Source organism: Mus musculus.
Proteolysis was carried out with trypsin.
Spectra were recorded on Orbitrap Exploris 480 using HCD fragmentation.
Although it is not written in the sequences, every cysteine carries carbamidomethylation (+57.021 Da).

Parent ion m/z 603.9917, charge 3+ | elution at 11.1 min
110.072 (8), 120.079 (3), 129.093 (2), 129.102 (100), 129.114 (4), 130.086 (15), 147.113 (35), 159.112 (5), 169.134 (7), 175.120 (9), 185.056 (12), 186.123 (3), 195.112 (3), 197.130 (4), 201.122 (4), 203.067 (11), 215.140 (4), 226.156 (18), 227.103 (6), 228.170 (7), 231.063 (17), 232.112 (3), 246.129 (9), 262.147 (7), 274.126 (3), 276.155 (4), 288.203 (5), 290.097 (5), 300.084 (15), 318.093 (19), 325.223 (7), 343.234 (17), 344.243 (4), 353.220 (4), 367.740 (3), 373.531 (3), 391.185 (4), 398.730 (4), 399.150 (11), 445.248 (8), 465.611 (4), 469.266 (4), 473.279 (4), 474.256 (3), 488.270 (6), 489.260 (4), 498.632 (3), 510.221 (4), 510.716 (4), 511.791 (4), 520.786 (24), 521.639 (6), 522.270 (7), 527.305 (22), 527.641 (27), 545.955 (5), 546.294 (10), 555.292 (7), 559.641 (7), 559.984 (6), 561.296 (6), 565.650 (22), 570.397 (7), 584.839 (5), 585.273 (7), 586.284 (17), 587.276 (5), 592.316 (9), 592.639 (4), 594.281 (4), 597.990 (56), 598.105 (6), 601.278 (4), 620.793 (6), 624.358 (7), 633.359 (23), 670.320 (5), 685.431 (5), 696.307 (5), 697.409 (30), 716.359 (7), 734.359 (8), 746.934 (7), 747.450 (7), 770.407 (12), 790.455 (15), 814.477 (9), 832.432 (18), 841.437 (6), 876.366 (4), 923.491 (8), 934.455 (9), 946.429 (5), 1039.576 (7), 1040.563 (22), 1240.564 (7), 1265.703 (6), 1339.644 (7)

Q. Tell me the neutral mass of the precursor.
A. Neutral mass = 3 × (m/z − 1.00728) = 1808.953 Da.

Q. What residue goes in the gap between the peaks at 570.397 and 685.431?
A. gap=115.034; residue=aspartate (D); residue mass=115.027

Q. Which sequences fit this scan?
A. DDSVKPKPEEDVKPVK
Match confidence: 0.99

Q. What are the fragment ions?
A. y1-H2O at 129.102; y1-NH3 at 130.086; y1 at 147.113; int. PV-CO at 169.134; int. PV at 197.130; a2 at 203.067; int. KP at 226.156; int. PE at 227.103; y2-H2O at 228.170; b2 at 231.063; a3 at 290.097; b3-H2O at 300.084; b3 at 318.093; y3-H2O at 325.223; y3 at 343.234; y7-H2O(2+) at 398.730; b4-H2O at 399.150; y9(2+) at 520.786; y14(3+) at 527.305; y14(3+) isotope at 527.641; y15(3+) at 565.650; y5 at 570.397; y10(2+) at 584.839; prec-H2O(3+) at 597.990; b11(2+) at 620.793; y11-H2O(2+) at 624.358; y11(2+) at 633.359; b12(2+) at 670.320; y6 at 685.431; y12(2+) at 697.409; b13(2+) at 734.359; y13(2+) at 746.934; b7 at 770.407; y14(2+) at 790.455; y7 at 814.477; b15(2+) at 832.432; y9 at 1040.563; b11 at 1240.564; y11 at 1265.703; b12 at 1339.644